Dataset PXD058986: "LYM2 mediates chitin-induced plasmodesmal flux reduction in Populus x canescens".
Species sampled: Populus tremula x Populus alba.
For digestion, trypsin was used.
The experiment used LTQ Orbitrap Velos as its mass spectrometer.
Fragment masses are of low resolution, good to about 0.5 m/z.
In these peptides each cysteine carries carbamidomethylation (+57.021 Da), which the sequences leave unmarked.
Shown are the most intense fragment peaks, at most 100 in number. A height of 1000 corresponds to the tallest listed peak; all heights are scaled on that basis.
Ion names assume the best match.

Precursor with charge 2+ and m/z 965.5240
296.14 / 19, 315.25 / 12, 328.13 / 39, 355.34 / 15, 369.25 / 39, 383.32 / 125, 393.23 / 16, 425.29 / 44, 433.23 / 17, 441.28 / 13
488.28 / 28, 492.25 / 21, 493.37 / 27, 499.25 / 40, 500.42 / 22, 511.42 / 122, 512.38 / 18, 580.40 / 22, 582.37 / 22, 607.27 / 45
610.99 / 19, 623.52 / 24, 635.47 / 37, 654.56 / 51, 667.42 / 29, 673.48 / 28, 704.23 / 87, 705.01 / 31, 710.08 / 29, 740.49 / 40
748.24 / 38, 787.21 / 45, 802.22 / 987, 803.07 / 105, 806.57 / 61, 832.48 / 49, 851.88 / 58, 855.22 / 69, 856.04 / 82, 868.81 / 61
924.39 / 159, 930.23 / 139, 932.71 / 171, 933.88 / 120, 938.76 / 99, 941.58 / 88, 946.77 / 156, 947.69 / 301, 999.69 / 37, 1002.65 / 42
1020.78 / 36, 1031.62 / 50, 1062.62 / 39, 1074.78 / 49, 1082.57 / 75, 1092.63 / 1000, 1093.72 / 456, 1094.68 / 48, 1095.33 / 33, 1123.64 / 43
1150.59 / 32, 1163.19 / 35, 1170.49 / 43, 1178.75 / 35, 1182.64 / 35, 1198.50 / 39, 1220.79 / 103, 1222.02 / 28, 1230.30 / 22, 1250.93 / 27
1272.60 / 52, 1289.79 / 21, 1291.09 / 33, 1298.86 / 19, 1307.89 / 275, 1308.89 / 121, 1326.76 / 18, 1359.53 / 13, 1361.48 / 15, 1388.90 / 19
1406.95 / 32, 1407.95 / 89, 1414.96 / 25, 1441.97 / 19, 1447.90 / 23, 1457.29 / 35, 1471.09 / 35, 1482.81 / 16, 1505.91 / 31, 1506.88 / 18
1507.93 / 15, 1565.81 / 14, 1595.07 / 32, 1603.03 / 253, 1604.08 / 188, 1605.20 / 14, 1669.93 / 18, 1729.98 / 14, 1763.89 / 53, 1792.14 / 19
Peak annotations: {"328.13": "b3+", "425.29": "b4+", "580.40": "y5+", "623.52": "b6+", "654.56": "y13++", "667.42": "y6+", "704.23": "y14++", "802.22": "y16++", "924.39": "y9+", "1074.78": "y11-H2O+", "1092.63": "y11+", "1150.59": "b12+", "1220.79": "y12+", "1289.79": "y13-H2O+", "1307.89": "y13+", "1308.89": "y13+ iso1", "1406.95": "y14+", "1505.91": "y15+", "1506.88": "y15+ iso1", "1603.03": "y16+", "1604.08": "y16+ iso1"}
Possible peptides:
1) (fo)-SLVPVVSKPASGLSFGNSR, 75%
2) S(fo)LVPVVSKPASGLSFGNSR, 10%
Same sequence; the site is what is uncertain.
Precursor neutral mass: 1929.033 Da